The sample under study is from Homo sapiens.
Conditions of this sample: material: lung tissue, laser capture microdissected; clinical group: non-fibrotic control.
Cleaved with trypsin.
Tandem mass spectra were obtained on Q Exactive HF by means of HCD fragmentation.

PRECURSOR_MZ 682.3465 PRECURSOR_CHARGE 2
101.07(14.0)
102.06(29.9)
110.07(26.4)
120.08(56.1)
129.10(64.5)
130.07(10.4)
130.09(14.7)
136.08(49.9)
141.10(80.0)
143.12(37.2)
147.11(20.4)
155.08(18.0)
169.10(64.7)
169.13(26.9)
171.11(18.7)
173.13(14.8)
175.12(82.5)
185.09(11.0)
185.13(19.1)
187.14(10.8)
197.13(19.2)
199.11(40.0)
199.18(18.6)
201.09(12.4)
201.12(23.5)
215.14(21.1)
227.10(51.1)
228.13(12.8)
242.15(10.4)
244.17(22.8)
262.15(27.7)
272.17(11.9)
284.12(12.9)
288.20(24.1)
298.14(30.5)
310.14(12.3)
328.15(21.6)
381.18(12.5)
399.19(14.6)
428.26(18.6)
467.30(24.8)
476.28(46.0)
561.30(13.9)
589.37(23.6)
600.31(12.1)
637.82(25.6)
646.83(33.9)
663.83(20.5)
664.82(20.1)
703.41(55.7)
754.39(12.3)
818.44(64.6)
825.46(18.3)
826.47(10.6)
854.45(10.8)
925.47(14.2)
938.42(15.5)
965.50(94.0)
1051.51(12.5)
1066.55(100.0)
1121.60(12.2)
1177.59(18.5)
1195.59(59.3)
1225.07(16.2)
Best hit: APETFDNITISR (confidence 99%)
PTMs: none; Calculated mass: 1362.6779 Da; Error: +0.4 ppm; Protein's organism: Homo sapiens; Observed mass: 1362.678 Da; Residues whose order the peaks leave open: T9-I10
Assigned peaks: 102.06 imm E, 120.08 imm F, 141.10 a2+, 169.10 b2+, 173.13 internal-IS-CO, 175.12 y1+, 187.14 internal-IT-CO, 197.13 internal-IT-H2O, 199.11 internal-PE-CO, 201.12 internal-IS, 215.14 internal-IT, 227.10 internal-PE, 228.13 internal-NI, 262.15 y2+, 298.14 b3+, 310.14 internal-PET-H2O, 328.15 internal-PET, 381.18 b4-H2O+, 399.19 b4+, 476.28 y4+, 589.37 y5+, 637.82 y11-H2O++, 646.83 y11++, 703.41 y6+, 818.44 y7+, 965.50 y8+, 1066.55 y9+, 1177.59 y10-H2O+, 1195.59 y10+